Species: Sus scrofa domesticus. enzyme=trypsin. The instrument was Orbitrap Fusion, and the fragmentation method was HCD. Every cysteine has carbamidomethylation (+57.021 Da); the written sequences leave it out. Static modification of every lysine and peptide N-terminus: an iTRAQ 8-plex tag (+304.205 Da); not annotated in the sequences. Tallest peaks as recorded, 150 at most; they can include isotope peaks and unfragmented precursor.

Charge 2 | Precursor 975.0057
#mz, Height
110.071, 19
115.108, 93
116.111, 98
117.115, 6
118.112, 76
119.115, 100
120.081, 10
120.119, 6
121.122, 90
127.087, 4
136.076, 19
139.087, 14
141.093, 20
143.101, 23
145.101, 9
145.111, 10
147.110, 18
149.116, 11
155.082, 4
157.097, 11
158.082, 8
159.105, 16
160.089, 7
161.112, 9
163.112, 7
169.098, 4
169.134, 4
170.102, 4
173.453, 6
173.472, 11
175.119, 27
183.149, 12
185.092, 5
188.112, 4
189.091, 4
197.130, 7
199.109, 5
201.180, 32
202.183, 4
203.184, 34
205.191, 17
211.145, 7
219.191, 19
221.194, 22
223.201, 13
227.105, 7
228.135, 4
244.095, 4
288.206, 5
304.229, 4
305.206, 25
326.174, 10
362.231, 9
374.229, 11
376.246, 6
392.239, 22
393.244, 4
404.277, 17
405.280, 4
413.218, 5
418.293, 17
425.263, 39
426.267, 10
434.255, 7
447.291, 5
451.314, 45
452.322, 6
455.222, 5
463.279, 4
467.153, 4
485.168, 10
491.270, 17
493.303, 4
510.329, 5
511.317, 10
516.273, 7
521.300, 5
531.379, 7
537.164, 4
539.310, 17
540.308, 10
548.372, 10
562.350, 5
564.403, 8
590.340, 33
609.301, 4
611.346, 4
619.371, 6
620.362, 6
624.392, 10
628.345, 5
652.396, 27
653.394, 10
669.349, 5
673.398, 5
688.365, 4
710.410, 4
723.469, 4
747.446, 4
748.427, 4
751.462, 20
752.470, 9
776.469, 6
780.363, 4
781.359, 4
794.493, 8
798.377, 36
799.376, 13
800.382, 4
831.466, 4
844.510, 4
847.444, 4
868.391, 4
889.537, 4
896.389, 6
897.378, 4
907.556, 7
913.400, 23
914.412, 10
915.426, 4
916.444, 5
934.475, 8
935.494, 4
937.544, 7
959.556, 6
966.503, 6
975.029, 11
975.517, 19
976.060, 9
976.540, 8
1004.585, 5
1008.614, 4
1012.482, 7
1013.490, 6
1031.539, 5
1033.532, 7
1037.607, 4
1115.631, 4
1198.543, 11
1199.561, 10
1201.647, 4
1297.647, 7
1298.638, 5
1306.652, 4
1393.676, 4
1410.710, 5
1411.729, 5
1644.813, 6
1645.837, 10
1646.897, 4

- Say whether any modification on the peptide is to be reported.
  Yes, it has deamidation on N7.

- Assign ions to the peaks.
  175.119: y1
288.206: y2
425.263: y3
798.377: y6
913.400: y7
1012.482: y8
1198.543: y9
1410.710: y11
392.239: b1
539.310: b2
652.396: b3
751.462: b4
937.544: b5
780.363: y6-H2O
781.359: y6-NH3
896.389: y7-NH3
1393.676: y11-NH3
521.300: b2-H2O
1644.813: b11-NH3
511.317: a2
624.392: a3
723.469: a4
966.503: prec-NH3 2+
110.071: imm H
115.108: reporter ion
116.111: reporter ion
117.115: reporter ion
118.112: reporter ion
119.115: reporter ion
120.119: reporter ion
121.122: reporter ion
393.244: b1 isotope
426.267: y3 isotope
540.308: b2 isotope
653.394: b3 isotope
752.470: b4 isotope
799.376: y6 isotope
800.382: y6 2nd isotope
914.412: y7 isotope
1013.490: y8 isotope

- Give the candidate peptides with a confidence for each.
  SFLVWVN(+0.98)EEDHLR, 98%

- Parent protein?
  Creatine kinase M-type (CKM, Q5XLD3), residues 224 to 236.

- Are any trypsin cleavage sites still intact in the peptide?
  No site was missed.

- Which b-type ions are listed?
  b1, b2, b3, b4 and b5.

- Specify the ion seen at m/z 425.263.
  m/z 425.263 is y3: the last 3 residues (HLR), charge 1+.